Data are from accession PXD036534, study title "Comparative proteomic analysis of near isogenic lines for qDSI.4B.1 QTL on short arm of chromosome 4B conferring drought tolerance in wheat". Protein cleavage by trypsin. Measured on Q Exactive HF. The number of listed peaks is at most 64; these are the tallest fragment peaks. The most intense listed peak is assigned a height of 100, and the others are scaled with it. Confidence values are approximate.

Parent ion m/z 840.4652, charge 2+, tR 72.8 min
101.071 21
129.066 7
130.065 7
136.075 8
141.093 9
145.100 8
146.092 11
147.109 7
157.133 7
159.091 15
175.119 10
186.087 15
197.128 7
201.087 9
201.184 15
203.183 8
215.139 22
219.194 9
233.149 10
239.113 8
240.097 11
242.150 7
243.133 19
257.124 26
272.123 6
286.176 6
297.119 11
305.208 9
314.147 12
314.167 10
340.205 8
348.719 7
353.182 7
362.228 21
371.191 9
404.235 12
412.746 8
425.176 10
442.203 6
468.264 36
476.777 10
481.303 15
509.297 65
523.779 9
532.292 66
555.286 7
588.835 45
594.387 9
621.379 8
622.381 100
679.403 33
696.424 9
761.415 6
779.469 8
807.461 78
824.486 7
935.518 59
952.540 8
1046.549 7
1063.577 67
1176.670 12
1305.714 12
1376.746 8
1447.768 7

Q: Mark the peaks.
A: 233.149 (y(2) +LT) | 362.228 (b(1) +[+304.2054]-G) | 509.297 (b(2) +F) | 622.381 (b(3) +I) | 679.403 (b(4) +G) | 807.461 (b(5) +Q) | 935.518 (b(6) +Q) | 1063.577 (b(7) +Q) | 1176.670 (b(8) +L) | 1305.714 (b(9) +E) | 1376.746 (b(10) +A) | 1447.768 (b(11) +A) | 215.139 (y(2)-H2O) | 286.176 (y(3)-H2O) | 1046.549 (b(7)-NH3) | 481.303 (a(2)) | 594.387 (a(3)) | 779.469 (a(5)) | 186.087 (int. GQ) | 201.087 (int. EA) | 242.150 (int. QL) | 243.133 (int. LE) | 257.124 (int. QQ) | 272.123 (int. EAA) | 314.167 (int. LEA) | 353.182 (int. QLE-H2O) | 371.191 (int. QLE) | 442.203 (int. GQQQ) | 101.071 (imm Q) | 305.208 (cleaved tag)

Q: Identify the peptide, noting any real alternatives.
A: [+304.2054]-GFIGQQQLEAALT, probability 0.99

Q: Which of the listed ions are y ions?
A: y2.

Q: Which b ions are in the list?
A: b1, b2, b3, b4, b5, b6, b7, b8, b9, b10 and b11.

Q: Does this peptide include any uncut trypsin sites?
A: There are none.